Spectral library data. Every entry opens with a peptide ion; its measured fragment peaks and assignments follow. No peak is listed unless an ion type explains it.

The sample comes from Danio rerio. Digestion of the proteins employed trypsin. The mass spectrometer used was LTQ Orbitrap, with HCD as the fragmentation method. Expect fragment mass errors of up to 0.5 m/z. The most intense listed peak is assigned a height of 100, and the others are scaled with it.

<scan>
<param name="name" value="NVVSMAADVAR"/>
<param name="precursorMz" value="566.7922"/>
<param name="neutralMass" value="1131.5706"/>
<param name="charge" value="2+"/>
<MZ>175.14 186.07 214.17 313.13 345.19 383.22 410.79 557.99 602.21 733.37 820.41 821.41 919.41 920.50 941.35</MZ>
<ab>24 92 55 20 13 10 11 25 27 15 99 38 100 37 6</ab>
<ann>"y1" "a2" "b2" "b3" "y3" "b4-NH3" "y8^2" "parent-H2O^2" "y6 or b6" "y7" "y8" "y8 isotope" "y9" "y9 isotope" "b10-NH3"</ann>
</scan>
ID confidence: almost certain, 98%